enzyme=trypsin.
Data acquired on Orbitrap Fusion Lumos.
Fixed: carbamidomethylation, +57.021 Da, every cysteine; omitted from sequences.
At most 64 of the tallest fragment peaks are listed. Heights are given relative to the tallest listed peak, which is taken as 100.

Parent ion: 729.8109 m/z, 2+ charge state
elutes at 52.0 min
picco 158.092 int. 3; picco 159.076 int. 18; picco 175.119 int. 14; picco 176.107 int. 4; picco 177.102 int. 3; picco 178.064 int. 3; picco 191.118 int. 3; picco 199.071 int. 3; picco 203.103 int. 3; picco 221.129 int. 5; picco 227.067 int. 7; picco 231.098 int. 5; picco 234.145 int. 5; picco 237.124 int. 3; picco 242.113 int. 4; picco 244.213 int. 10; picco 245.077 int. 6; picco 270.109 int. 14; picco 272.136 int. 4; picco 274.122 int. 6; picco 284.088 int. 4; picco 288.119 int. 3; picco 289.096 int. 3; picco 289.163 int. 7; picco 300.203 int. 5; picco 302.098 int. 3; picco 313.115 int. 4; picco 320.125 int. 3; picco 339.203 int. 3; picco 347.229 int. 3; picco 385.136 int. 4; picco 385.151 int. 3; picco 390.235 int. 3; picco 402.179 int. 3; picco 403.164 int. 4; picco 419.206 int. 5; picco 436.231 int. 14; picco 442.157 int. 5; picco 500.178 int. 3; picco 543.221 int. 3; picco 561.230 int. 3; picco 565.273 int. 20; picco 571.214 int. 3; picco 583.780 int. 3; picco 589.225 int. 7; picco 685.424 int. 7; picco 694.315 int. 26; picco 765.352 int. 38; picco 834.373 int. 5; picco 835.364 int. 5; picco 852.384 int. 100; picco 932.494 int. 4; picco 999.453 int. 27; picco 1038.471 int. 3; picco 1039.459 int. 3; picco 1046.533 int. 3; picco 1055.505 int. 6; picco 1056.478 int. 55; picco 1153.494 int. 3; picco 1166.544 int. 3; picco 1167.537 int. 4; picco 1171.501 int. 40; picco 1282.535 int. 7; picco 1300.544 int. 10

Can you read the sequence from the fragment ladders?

Given a precursor m/z of 729.8109 and a charge of 2+, the neutral mass equals 1457.607 Da.

Beginning at water plus a proton (19.018), read the y ions from the C-terminus:
y1 175.119: +156.101 = R
y2 289.163: +114.044 = N
y3 436.231: +147.068 = F
y4 565.273: +129.042 = E
y5 694.315: +129.042 = E
y6 765.352: +71.037 = A
y7 852.384: +87.032 = S
y8 999.453: +147.069 = F
y9 1056.478: +57.025 = G
y10 1171.501: +115.023 = D
y11 1300.544: +129.043 = E
Remainder from the last y ion to MH+: 158.07 = tentatively A + S, or G + T, order unknown

Series: b; read from: N-terminus; start: a proton (1.007):
b2 159.076: +158.069 = tentatively A + S, or G + T, order unknown
b3 288.119: +129.043 = E

These steps get as far as <158.069>EDGFSAEEFNR, leaving the gaps open.

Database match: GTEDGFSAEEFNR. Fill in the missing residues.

The gap of 158.069 is GT, calculated 158.069.
Its calculated mass is 1457.606 Da, and the precursor gives 1457.607.

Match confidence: 99%
Ions assigned: {"852.384": "y7", "1056.478": "y9", "1171.501": "y10", "765.352": "y6", "999.453": "y8", "694.315": "y5", "565.273": "y4", "159.076": "b2", "270.109": "b3-H2O", "436.231": "y3", "175.119": "y1", "1300.544": "y11", "589.225": "b6-H2O", "289.163": "y2", "227.067": "int ED-H2O", "1282.535": "y11-H2O", "245.077": "int ED", "442.157": "b5-H2O", "419.206": "y3-NH3", "835.364": "y7-NH3", "231.098": "int TE", "834.373": "y7-H2O", "284.088": "int EDG-H2O", "272.136": "y2-NH3", "385.136": "b4-H2O", "1153.494": "y10-H2O", "203.103": "int TE-CO", "302.098": "int EDG", "1038.471": "y9-H2O", "158.092": "y1-NH3", "320.125": "int DGF", "288.119": "b3"}